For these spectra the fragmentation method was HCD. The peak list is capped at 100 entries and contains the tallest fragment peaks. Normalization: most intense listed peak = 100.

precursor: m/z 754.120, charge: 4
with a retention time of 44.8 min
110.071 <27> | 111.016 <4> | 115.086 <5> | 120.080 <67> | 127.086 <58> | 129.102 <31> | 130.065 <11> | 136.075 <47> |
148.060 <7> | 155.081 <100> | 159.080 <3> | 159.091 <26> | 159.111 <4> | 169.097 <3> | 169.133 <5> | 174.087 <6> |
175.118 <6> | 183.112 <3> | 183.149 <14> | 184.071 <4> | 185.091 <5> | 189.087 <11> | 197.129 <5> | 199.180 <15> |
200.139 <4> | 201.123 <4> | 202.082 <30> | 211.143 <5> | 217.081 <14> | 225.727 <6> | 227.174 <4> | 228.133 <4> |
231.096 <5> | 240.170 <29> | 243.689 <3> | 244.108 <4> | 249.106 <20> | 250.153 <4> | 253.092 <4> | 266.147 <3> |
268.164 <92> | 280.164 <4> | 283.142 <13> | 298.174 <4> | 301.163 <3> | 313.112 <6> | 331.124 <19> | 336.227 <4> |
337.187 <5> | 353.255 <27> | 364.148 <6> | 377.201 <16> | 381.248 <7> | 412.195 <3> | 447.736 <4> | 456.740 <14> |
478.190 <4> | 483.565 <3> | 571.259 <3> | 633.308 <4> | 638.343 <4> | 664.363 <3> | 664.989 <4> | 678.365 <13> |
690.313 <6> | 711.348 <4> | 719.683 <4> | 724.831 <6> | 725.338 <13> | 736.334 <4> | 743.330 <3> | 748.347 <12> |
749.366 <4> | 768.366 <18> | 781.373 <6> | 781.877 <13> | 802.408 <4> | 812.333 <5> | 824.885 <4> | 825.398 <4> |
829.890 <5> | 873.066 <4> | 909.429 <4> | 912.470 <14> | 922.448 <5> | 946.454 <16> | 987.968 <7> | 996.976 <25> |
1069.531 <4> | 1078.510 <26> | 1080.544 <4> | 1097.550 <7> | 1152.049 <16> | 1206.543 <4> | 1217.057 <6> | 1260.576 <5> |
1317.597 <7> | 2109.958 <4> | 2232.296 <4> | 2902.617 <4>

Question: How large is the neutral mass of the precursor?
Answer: M = (m/z − 1.00728) × 4 = 3012.451 Da.

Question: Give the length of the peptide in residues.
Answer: A total of 26 residues.

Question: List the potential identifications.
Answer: GPLINSEFYTGWLDHWGQPHSTIKTE (near certain, 99%)

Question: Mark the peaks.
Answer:
155.08	b2
268.16	b3
120.08	Imm-F
127.09	a2
136.08	Imm-Y
202.08	internal-NS
240.17	a3
110.07	Imm-H
353.26	a4
1078.51	y18 2+
159.09	Imm-W
996.98	y17 2+
249.11	y2
331.12	internal-NSE
768.37	y13 2+
377.20	y3
946.45	y16 2+
1152.05	y19 2+
199.18	internal-LI-CO
912.47	y8
456.74	y8 2+
217.08	internal-SE
183.15	internal-PL-CO
678.37	y6
189.09	internal-ST
987.97	y17-H2O 2+
1097.55	y10
381.25	b4
148.06	y1
313.11	internal-NSE-H2O
364.15	internal-SEF
174.09	internal-NS-CO
211.14	internal-PL
231.10	y2-H2O
922.45	b24 3+
633.31	y11-H2O 2+
228.13	internal-IN
478.19	internal-NSEF
664.99	y17 3+
250.15	b3-H2O
909.43	y15-NH3 2+
447.74	y8-H2O 2+
184.07	internal-NS-H2O
200.14	internal-IN-CO
244.11	internal-GW
253.09	internal-DH
227.17	internal-LI

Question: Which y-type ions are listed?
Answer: y1, y2, y3, y6, y8, y10, y13, y16, y17, y18 and y19.

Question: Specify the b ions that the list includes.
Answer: b2, b3, b4 and b24.

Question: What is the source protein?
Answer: Beta-galactosidase (GLB1, P16278), residues 262 to 287.

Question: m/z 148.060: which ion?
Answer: The annotation at m/z 148.060 is y1, which stands for the last residue (E), charge 1+.